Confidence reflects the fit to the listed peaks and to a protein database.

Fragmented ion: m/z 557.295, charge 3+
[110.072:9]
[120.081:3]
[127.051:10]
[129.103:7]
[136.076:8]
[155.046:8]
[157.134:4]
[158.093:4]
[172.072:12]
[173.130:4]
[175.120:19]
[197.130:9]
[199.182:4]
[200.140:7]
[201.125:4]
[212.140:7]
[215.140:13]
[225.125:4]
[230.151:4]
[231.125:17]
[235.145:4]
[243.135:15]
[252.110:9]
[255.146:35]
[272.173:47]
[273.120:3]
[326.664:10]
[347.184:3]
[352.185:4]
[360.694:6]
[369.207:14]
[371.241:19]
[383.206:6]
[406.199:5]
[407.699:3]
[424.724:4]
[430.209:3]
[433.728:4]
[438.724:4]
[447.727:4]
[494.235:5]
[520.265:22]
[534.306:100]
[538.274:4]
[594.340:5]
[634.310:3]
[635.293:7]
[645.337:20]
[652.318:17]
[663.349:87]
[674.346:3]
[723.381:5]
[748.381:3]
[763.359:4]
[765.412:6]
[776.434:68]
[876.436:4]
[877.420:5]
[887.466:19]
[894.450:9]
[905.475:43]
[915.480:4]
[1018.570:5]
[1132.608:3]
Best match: GNTKHNIEIEYVPR - 0.99
Chemical formula: C73H116N22O23
Source protein: Leucine-rich repeat and immunoglobulin-like domain-containing nogo receptor-interacting protein 1 (LINGO1, Q96FE5)
Species: Homo sapiens
Precursor neutral mass: 1668.863 Da
Order taken from the database: G1-N2, K4-H5
Assignments:
| m/z | ion |
|---|---|
| 534.306 | y4 |
| 663.349 | y5 |
| 776.434 | y6 |
| 272.173 | y2 |
| 905.475 | y7 |
| 255.146 | y2-NH3 |
| 520.265 | b5-H2O |
| 645.337 | y5-H2O |
| 175.120 | y1 |
| 887.466 | y7-H2O |
| 371.241 | y3 |
| 652.318 | b6 |
| 243.135 | int IE |
| 215.140 | int IE-CO |
| 172.072 | b2 |
| 326.664 | b6++ |
| 252.110 | int HN |
| 197.130 | int VP |
| 894.450 | b8 |
| 110.072 | imm H |
| 136.076 | imm Y |
| 155.046 | b2-NH3 |
| 635.293 | b6-NH3 |
| 212.140 | int TK-H2O |
| 383.206 | b7++ |
| 1018.570 | y8 |
| 494.235 | int HNIE |
| 877.420 | b8-NH3 |
| 406.199 | int IEY |
| 447.727 | b8++ |
| 538.274 | b5 |
| 876.436 | b8-H2O |
| 225.125 | int IE-H2O |
| 158.093 | y1-NH3 |
| 438.724 | b8-H2O++ |
| 230.151 | int TK |
| 748.381 | b13++ |
| 273.120 | b3 |
| 1132.608 | y9 |
| 634.310 | b6-H2O |

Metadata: This one is from Homo sapiens. Peptides were generated by digestion with trypsin. MS2 fragmentation method: HCD.